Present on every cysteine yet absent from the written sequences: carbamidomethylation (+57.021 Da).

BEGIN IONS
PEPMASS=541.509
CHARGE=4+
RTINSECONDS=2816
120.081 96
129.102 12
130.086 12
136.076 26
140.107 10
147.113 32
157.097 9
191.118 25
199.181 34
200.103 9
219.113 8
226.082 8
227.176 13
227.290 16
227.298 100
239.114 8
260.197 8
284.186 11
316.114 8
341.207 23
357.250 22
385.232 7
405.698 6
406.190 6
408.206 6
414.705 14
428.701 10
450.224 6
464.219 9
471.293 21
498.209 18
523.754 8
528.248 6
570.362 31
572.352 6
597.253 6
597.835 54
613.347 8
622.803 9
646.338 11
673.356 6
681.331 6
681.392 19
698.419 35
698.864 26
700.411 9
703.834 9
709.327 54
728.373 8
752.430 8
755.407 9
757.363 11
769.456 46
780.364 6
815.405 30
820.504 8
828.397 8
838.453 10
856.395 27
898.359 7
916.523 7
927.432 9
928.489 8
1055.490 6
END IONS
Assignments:
| m/z | ion |
|---|---|
| 147.113 | y1 +K |
| 613.347 | y4 +YFR |
| 728.373 | y5 +D |
| 815.405 | y6 +S |
| 408.206 | y6^2 |
| 928.489 | y7 +I |
| 703.834 | y11^2 |
| 219.113 | b2 +AF |
| 757.363 | b7 |
| 129.102 | y1-H2O |
| 130.086 | y1-NH3 |
| 709.327 | b13-H2O^2 |
| 191.118 | a2 |
| 316.114 | internal DEA |
| 120.081 | imm(F) |
| 136.076 | imm(Y) |
Matches:
#1 AFTHTAQYDEAISDYFRK (90%)
Modifications: none
Calculated monoisotopic mass: 2162.0069 Da
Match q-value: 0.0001
Protein's organism: Homo sapiens
Observed mass: 2162.007 Da
Probable co-eluting peptide: GQHLSDAFAQVNPLK, 3+, precursor 542.29. Ions: y2 260.197, y3 357.250, y4 471.293, y5 570.362, y6 698.419, y7 769.456, b8 856.395, y8 916.523, b9 927.432, b10 1055.490

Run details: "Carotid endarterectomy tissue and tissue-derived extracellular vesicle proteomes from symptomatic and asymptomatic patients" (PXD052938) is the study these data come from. Organism(s): Homo sapiens. Digestion enzyme: trypsin. Acquisition: HCD on Orbitrap Exploris 480.